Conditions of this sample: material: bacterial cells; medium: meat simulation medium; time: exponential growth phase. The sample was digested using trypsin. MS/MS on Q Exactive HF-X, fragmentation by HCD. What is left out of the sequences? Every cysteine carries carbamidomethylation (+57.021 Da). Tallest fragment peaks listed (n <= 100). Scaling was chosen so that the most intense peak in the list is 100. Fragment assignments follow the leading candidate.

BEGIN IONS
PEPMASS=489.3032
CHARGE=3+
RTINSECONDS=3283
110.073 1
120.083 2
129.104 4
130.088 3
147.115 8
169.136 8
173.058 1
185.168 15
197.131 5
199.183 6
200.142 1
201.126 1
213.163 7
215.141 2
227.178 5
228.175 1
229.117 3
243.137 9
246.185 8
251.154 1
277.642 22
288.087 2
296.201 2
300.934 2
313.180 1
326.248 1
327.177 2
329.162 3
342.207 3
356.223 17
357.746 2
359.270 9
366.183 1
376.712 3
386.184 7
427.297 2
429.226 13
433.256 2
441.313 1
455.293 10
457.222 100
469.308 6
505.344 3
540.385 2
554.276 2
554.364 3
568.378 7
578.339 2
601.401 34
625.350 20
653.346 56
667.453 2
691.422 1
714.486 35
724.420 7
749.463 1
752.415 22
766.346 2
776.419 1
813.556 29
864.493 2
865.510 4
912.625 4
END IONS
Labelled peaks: {"129.104": "y1-H2O", "130.088": "y1-NH3", "147.115": "y1", "169.136": "int(PV-CO)", "173.058": "int(GD)", "185.168": "int(VI-CO)", "197.131": "int(PV)", "199.183": "int(II-CO)", "213.163": "int(VI)", "215.141": "int(IE-CO)", "227.178": "int(II)", "228.175": "y2-H2O", "229.117": "b5++", "243.137": "int(IE)", "246.185": "y2", "277.642": "b6++", "296.201": "int(PVV)", "326.248": "int(VII)", "327.177": "b7++", "329.162": "b3", "342.207": "int(ELV)", "356.223": "int(IIE)", "357.746": "y6++", "359.270": "y3", "376.712": "b8++", "386.184": "b4", "429.226": "a5", "433.256": "b9++", "455.293": "int(VIIE)", "457.222": "b5", "469.308": "int(IIEL)", "505.344": "y9++", "554.276": "b6", "601.401": "y5", "625.350": "a7", "653.346": "b7", "714.486": "y6", "724.420": "a8", "752.415": "b8", "813.556": "y7", "865.510": "b9", "912.625": "y8"}
Putative peptide: RGDGAPVVIIELVK (99%)
Formula: C66H116N18O19; Calculated mass: 1464.8664 Da; Error: +14.5 ppm; Matched intensity: 93%; Cleavages seen: 10 of 13; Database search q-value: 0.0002; Protein: Large ribosomal subunit protein bL17 (rplQ, A0A1D2LJE7); Residues: 123-136; Species: Brochothrix thermosphacta; Neutral mass: 1464.888 Da; Order not fixed by the main ion series: R1-D3, I10-E11